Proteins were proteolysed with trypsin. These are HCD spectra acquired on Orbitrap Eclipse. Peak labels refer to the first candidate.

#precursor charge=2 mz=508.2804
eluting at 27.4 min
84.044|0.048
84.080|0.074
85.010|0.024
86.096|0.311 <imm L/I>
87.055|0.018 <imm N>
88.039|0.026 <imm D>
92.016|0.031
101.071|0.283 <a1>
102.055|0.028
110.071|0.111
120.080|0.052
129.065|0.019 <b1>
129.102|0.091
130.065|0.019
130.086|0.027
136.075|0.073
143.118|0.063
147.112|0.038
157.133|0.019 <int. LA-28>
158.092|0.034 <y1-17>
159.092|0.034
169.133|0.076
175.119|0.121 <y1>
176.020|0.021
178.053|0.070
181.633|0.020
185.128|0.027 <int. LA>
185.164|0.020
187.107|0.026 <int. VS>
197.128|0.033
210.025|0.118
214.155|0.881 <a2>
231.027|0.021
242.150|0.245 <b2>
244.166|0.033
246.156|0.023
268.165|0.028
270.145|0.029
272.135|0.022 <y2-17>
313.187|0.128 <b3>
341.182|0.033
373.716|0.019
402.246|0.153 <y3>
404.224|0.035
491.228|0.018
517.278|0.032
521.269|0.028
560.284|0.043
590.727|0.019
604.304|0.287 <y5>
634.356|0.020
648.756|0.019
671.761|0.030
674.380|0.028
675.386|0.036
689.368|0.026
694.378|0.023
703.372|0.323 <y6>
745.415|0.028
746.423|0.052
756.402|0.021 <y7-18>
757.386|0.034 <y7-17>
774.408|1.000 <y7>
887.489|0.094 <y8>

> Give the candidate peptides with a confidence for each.
* [Carbamidomethyl]-ALAVSDLNR (fairly high)